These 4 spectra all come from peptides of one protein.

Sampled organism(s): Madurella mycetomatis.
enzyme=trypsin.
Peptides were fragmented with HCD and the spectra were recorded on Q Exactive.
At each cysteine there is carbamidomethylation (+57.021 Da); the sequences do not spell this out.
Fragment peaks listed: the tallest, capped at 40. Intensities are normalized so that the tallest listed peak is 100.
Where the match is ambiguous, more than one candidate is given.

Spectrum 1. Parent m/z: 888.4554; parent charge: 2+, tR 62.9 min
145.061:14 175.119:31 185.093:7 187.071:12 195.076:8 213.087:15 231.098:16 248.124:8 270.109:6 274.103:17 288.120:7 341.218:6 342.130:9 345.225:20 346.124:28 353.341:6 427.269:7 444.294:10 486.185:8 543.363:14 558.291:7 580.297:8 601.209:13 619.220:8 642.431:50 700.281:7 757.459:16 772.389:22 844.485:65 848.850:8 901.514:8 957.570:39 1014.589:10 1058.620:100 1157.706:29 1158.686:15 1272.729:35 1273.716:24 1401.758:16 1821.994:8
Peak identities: y1 +R at 175.119, y3 +GI at 345.225, y4 +V at 444.294, y5 +V at 543.363, y6 +V at 642.431, y7 +D at 757.459, y8 +S at 844.485, y9 +I at 957.570, y10 +T at 1058.620, y12 +DV at 1272.729, y13 +E at 1401.758, b2 +SG at 145.061, b3 +E at 274.103, b6 +TED at 619.220, y4-NH3 at 427.269, b5-H2O at 486.185, b6-H2O at 601.209, b7-H2O at 700.281, internal GE at 187.071, internal ET-H2O at 213.087, internal ET at 231.098, internal GET-H2O at 270.109, internal GET at 288.120, internal TED at 346.124
Candidate: SGETEDVTISDVVVGIR (secure, 99%)

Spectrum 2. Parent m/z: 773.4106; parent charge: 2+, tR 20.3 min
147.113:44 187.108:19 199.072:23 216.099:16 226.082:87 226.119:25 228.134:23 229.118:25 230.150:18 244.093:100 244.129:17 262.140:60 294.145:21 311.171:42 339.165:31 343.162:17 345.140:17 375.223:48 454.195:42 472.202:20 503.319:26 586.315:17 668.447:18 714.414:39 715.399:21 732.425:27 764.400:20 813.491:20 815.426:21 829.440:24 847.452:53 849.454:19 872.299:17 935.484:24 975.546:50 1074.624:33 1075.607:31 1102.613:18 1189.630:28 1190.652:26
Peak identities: y1 +K at 147.113, y2 +D at 262.140, y3 +L at 375.223, y4 +K at 503.319, y6 +QT at 732.425, y7 +D at 847.452, y8 +K at 975.546, y9 +V at 1074.624, b2 +EN at 244.093, b4 +ID at 472.202, y2-H2O at 244.129, y6-H2O at 714.414, y6-NH3 at 715.399, y7-H2O at 829.440, y10-H2O++ at 586.315, b2-H2O at 226.082, b3-H2O at 339.165, b4-H2O at 454.195, a2 at 216.099, precursor-H2O++ at 764.400, internal NI at 228.134, internal ID at 229.118, internal TK at 230.150, internal NID at 343.162, internal DQT at 345.140
Candidate: ENIDVKDQTKLDK (secure, 99%)

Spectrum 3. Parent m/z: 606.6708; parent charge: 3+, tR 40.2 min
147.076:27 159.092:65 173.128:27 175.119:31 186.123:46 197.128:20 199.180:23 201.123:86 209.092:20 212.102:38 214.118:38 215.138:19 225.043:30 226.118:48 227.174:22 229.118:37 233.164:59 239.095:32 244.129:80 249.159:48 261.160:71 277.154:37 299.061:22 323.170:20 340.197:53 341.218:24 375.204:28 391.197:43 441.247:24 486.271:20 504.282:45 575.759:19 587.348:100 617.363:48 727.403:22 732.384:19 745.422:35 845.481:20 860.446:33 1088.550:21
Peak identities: y5 at 587.348, y7 +GT at 745.422, y8 +D at 860.446, y10 +DL at 1088.550, b2 +LD at 229.118, b4 +KF at 504.282, b5 +L at 617.363, b7 +ID at 845.481, y7-H2O at 727.403, b4-H2O at 486.271, b4-NH3++ at 244.129, a2 at 201.123, internal PNK at 340.197, internal DKF at 391.197, internal TPNK at 441.247
Candidate: LDKFLIDLDGTPNKTK (secure, 99%)

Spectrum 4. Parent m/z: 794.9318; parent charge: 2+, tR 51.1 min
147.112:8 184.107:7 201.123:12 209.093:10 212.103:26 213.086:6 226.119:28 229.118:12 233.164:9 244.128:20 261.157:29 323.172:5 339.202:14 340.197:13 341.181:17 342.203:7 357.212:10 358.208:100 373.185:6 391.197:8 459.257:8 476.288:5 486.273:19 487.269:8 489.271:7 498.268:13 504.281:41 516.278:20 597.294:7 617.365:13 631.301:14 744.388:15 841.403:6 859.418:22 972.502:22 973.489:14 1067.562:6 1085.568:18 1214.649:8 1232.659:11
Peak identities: y1 +K at 147.112, y2 +N at 261.157, y3 +P at 358.208, y4 +T at 459.257, y5 +G at 516.278, y6 +D at 631.301, y7 +L at 744.388, y8 +D at 859.418, y9 +I at 972.502, y10 +L at 1085.568, y11 +F at 1232.659, b2 +LD at 229.118, b3 +K at 357.212, b4 +F at 504.281, b5 +L at 617.365, y2-NH3 at 244.128, y3-H2O at 340.197, y3-NH3 at 341.181, y5-H2O at 498.268, y8-H2O at 841.403, y10-H2O at 1067.562, b3-H2O at 339.202, b4-H2O at 486.273, b11-NH3 at 1214.649, a2 at 201.123, a4 at 476.288, internal PN-CO at 184.107, internal PN at 212.103, internal LID at 342.203, internal DKF at 391.197, internal FLID at 489.271
Candidate: LDKFLIDLDGTPNK (secure, 99%)

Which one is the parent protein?
Enolase (MMYC01_204193, A0A175W3F4).

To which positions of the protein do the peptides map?
ENIDVKDQTKLDK (80-92), LDKFLIDLDGTPNK (90-103), LDKFLIDLDGTPNKTK (90-105), SGETEDVTISDVVVGIR (377-393).

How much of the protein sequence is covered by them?
Coverage 10% (43/438 residues).